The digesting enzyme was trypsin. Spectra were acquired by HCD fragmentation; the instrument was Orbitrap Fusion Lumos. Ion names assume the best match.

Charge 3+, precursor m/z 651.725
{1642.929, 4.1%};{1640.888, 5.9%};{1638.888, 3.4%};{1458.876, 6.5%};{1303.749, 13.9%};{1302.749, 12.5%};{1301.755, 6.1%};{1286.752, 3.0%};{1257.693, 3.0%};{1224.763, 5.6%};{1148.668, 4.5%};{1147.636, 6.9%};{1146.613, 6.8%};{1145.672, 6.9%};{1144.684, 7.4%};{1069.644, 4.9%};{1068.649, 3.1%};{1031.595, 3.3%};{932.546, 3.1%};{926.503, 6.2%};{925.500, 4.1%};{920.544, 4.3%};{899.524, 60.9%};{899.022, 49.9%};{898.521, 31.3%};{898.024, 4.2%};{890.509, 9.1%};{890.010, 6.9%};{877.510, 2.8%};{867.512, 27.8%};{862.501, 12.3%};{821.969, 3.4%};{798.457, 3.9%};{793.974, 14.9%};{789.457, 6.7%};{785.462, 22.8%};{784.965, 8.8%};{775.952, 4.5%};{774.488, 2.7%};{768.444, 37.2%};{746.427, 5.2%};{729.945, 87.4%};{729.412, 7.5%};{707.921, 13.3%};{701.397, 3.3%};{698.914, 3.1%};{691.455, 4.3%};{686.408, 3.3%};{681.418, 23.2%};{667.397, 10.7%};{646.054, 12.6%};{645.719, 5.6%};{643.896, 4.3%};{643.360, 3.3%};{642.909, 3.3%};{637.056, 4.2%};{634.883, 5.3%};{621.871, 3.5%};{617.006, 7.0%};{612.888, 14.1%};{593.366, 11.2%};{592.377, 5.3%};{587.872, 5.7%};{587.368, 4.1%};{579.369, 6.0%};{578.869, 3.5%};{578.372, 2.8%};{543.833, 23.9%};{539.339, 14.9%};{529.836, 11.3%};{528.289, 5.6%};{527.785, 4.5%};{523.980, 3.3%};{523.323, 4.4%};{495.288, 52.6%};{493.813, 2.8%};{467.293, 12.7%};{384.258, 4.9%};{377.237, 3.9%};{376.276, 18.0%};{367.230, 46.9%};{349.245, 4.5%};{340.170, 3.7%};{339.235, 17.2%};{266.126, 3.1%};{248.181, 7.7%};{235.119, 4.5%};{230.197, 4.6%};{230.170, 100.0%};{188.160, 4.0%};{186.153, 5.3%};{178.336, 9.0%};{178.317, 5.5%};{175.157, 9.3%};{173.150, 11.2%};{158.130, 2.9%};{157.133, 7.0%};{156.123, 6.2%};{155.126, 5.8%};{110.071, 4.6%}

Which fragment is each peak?
376.276 y1 +K(+229.16)
539.339 y2 +Y
667.397 y3 +Q
768.444 y4 +T
867.512 y5 +V
1224.763 y6 +K(+229.16)
612.888 y6++
681.418 y7++ +H
1458.876 y8 +P
729.945 y8++
793.974 y9++ +Q
367.230 b1 +(+229.16)-H
495.288 b2 +Q
543.833 b5++ +PHK(+229.16)
593.366 b6++ +V
643.896 b7++ +T
707.921 b8++ +Q
789.457 b9++ +Y
784.965 y9-H2O++
785.462 y9-NH3++
1068.649 b5-H2O
634.883 b7-H2O++
698.914 b8-H2O++
339.235 a1
467.293 a2
645.719 precursor-H2O+++
646.054 precursor-NH3+++
235.119 PH internal
592.377 PHK(+229.16) internal
110.071 imm. H
230.170 cleaved tag

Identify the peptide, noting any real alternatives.
* (+229.16)-HQPHK(+229.16)VTQYK(+229.16) - 99%